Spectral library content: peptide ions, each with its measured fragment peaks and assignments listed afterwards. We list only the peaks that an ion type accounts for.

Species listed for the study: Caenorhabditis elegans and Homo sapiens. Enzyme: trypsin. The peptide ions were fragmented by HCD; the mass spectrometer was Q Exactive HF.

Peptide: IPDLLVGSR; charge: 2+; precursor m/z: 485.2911
70.07	64	imm. P
72.08	12	imm. V
86.10	100	imm. L/I
158.09	4	y1-NH3
175.12	16	y1
183.15	22	a2
185.09	16	int(PD-CO)
201.12	4	int(DL-CO)
211.14	25	b2
213.09	60	int(PD)
229.12	4	int(DL)
319.17	28	y3
326.17	41	b3
411.26	6	a4
418.24	45	y4
428.75	34	y8++
439.26	15	b4
531.33	37	y5
644.41	47	y6
759.44	46	y7
856.49	34	y8
Posterior probability: 99%

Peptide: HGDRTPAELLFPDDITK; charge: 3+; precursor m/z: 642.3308
147.11	47	y1
187.14	14	int(IT-CO)
201.12	16	int(DI-CO)
215.14	31	int(IT)
229.12	16	int(DI)
243.13	15	int(EL)
248.16	38	y2
328.11	59	int(PDD)
344.68	16	y6++
368.18	14	b7++
432.70	81	b8++
489.24	100	b9++
545.79	53	b10++
688.35	60	y6
835.42	27	y7
864.40	41	b8
977.48	28	b9
1090.57	24	b10
1237.64	15	b11
Posterior probability: 99%